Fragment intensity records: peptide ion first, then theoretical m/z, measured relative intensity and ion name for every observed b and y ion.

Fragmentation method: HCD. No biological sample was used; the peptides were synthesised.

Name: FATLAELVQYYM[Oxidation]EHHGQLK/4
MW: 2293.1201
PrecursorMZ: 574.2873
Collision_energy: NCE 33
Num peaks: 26
147.113 464 y_1
219.113 563 b_2
260.197 327 y_2
320.160 320 b_3
360.201 62 y_6 2+
388.255 69 y_3
424.722 56 y_7 2+
433.245 198 b_4
445.277 718 y_4
498.240 314 y_8 2+
504.282 201 b_5
579.772 799 y_9 2+
582.336 658 y_5
633.324 650 b_6
661.303 999 y_10 2+
719.395 444 y_6
725.333 608 y_11 2+
746.408 335 b_7
774.867 461 y_12 2+
831.409 151 y_13 2+
848.437 338 y_7
895.930 94 y_14 2+
931.449 360 y_15 2+
995.473 207 y_8
1158.536 291 y_9
1321.599 176 y_10

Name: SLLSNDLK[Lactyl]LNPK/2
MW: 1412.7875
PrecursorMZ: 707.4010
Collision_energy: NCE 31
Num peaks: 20
147.113 699 y_1
201.123 999 b_2
244.166 374 y_2
314.207 351 b_3
358.208 280 y_3
401.239 108 b_4
471.293 115 y_4
515.282 16 b_5
550.801 21 y_9 2+
585.822 16 b_10 2+
634.348 42 b_11 2+
671.409 253 y_5
743.393 153 b_7
784.493 131 y_6
899.520 117 y_7
943.509 33 b_8
1013.563 229 y_8
1056.594 11 b_9
1100.595 528 y_9
1213.679 142 y_10

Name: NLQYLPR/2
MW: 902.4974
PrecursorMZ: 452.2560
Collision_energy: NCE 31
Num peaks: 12
175.119 104 y_1
228.134 239 b_2
272.172 286 y_2
338.692 7 y_5 2+
356.193 67 b_3
385.256 146 y_3
395.235 32 y_6 2+
519.256 23 b_4
548.319 667 y_4
632.340 4 b_5
676.378 999 y_5
789.462 154 y_6

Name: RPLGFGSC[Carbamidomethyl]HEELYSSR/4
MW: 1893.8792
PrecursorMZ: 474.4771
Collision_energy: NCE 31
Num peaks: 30
175.119 999 y_1
212.637 14 b_4 2+
254.161 167 b_2
256.627 42 y_4 2+
262.151 127 y_2
349.183 274 y_3
367.245 157 b_3
424.267 348 b_4
442.191 38 y_11 3+
491.214 7 y_12 3+
506.743 13 b_9 2+
510.221 5 y_13 3+
510.741 52 y_8 2+
512.246 107 y_4
516.242 56 b_13 3+
571.264 41 b_10 2+
571.335 40 b_5
580.267 7 y_15 3+
625.330 69 y_5
634.272 57 y_10 2+
635.785 233 b_11 2+
662.783 155 y_11 2+
692.327 90 b_12 2+
736.317 64 y_12 2+
754.373 13 y_6
773.859 16 b_13 2+
875.419 10 b_8
883.416 35 y_7
1020.474 43 y_8
1324.559 6 y_11